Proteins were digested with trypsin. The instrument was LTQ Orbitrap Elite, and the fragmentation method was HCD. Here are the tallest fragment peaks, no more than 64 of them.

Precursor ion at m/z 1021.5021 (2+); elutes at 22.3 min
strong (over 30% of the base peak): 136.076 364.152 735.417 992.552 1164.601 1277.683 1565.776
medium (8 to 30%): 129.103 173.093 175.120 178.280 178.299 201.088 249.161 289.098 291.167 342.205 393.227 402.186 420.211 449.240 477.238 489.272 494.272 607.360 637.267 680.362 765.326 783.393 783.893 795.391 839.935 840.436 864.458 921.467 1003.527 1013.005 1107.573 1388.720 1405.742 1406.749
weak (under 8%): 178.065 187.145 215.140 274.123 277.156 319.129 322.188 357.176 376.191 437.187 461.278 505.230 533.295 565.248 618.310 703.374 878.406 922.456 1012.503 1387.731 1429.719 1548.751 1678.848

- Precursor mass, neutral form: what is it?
  First m/z − 1.00728, then × 2: 2040.990 Da.

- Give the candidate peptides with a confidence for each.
  AEYLC[+57.0215]QIGDKEGALTAFR, probability 0.99

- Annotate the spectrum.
  immonium Y at 136.08 | a2 at 173.09 | y1 at 175.12 | LT-CO internal at 187.15 | b2 at 201.09 | LT internal at 215.14 | YL-CO internal at 249.16 | LC[+57.0215] internal at 274.12 | YL internal at 277.16 | C[+57.0215]Q internal at 289.10 | y2 at 322.19 | b3 at 364.15 | y3 at 393.23 | YLC[+57.0215] internal at 437.19 | a4 at 449.24 | b4 at 477.24 | y4 at 494.27 | YLC[+57.0215]Q internal at 565.25 | y5 at 607.36 | b5 at 637.27 | y13^2 at 703.37 | y7 at 735.42 | b6 at 765.33 | y14^2 at 783.39 | y14^2 13C at 783.89 | y15^2 at 839.94 | y15^2 13C at 840.44 | y8 at 864.46 | b7 at 878.41 | y16^2 at 921.47 | y9 at 992.55 | prec-H2O^2 at 1012.50 | prec-NH3^2 at 1013.01 | y10 at 1107.57 | y11 at 1164.60 | y12 at 1277.68 | y13-H2O at 1387.73 | y13-NH3 at 1388.72 | y13 at 1405.74 | y13 13C at 1406.75 | b14 at 1548.75 | y14 at 1565.78 | y15 at 1678.85

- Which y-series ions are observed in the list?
  y1, y2, y3, y4, y5, y7, y8, y9, y10, y11, y12, y13, y14, y15 and y16.

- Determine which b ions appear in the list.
  b2, b3, b4, b5, b6, b7 and b14.

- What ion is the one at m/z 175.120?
  That's y1 at m/z 175.120, in other words the last residue (R), charge 1+.

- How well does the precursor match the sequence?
  -2.1 ppm, based on a calculated m/z of 1021.5042.